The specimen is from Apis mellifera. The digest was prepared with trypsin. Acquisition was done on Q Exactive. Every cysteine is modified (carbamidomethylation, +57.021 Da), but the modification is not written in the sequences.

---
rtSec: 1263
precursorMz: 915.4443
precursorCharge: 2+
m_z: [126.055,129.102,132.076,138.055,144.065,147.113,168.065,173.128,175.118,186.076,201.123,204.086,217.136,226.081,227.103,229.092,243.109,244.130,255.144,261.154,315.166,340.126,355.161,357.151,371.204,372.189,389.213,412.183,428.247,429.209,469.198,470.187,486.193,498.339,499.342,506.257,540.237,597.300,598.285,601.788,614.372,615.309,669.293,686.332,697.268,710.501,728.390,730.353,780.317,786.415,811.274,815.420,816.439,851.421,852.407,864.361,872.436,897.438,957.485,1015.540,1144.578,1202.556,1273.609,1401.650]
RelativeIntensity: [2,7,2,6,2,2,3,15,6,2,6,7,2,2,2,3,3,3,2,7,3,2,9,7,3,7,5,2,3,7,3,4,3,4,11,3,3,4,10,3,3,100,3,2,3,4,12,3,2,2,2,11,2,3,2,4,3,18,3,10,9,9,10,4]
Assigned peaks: y5 615.309, a2 173.128, y6 728.390, y7 815.420, y9 1015.540, y5-NH3 598.285, y11 1273.609, y10 1144.578, internal-PEQ 355.161, y1-H2O 129.102, y3-NH3 372.189, y2 261.154, internal-NNQ 357.151, b4 429.209, b2 201.123, y3 389.213, y5-H2O 597.300, internal-NNQE 486.193, y3-H2O 371.204, internal-NN 229.092, b3 315.166, internal-NQ 243.109, y2-NH3 244.130, b5-NH3 540.237, internal-PE 227.103, b4-NH3 412.183, y1 147.113
Ranking:
- SINNQEEVTSLPEQNK | 0.99
Chemical formula: C75H124N22O31 | Explained intensity: 65% | Taxon: Apis mellifera | Neutral mass: 1828.874 Da